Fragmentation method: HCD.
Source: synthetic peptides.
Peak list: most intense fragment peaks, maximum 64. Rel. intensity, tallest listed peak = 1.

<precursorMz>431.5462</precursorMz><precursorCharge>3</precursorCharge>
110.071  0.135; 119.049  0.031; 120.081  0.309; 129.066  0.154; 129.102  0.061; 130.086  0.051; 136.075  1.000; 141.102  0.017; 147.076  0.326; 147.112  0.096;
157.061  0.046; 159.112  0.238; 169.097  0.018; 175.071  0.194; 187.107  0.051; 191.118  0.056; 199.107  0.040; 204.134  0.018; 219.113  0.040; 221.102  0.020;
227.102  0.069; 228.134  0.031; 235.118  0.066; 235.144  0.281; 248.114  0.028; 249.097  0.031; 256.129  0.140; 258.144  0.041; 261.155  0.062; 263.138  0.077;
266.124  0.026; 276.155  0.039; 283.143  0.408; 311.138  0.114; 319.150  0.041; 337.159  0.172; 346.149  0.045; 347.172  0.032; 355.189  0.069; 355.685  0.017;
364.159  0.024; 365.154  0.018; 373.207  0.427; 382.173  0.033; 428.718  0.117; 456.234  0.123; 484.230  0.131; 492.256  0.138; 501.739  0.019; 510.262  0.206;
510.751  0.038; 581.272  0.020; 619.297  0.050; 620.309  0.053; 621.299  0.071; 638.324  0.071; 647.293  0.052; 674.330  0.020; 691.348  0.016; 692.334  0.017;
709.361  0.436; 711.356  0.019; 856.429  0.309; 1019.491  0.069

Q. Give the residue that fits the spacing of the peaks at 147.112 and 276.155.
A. The gap is 129.043, which matches glutamate (E), residue mass 129.043.

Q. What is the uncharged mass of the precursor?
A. By the relation M = (m/z − 1.00728) × 3, M is 1291.617 Da.

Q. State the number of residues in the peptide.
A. Peptide length = 11 residues.

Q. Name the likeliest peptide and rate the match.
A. SSVYFAQHPEK (prob. 99%)

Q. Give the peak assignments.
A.
imm(H)	110.071
imm(F)	120.081
y1-H2O	129.102
y1-NH3	130.086
imm(Y)	136.075
a2	147.076
y1	147.112
b2-H2O	157.061
b2	175.071
y3++	187.107
FA-CO internal	191.118
PE-CO internal	199.107
FA internal	219.113
PE internal	227.102
HP internal	235.118
VY-CO internal	235.144
b3-H2O	256.129
y2-H2O	258.144
VY internal	263.138
QH internal	266.124
y2	276.155
YF-CO internal	283.143
YF internal	311.138
AQH internal	337.159
HPE-H2O internal	346.149
FAQ internal	347.172
HPE internal	364.159
y3	373.207
YFA internal	382.173
y7++	428.718
FAQH internal	484.230
y4-H2O	492.256
y8-NH3++	501.739
y4	510.262
y5-H2O	620.309
y5-NH3	621.299
y5	638.324
y6-H2O	691.348
y6-NH3	692.334
y6	709.361
y7	856.429
y8	1019.491

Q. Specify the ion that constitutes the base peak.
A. The ion at m/z 136.075 is imm(Y), corresponding to the immonium ion of tyrosine.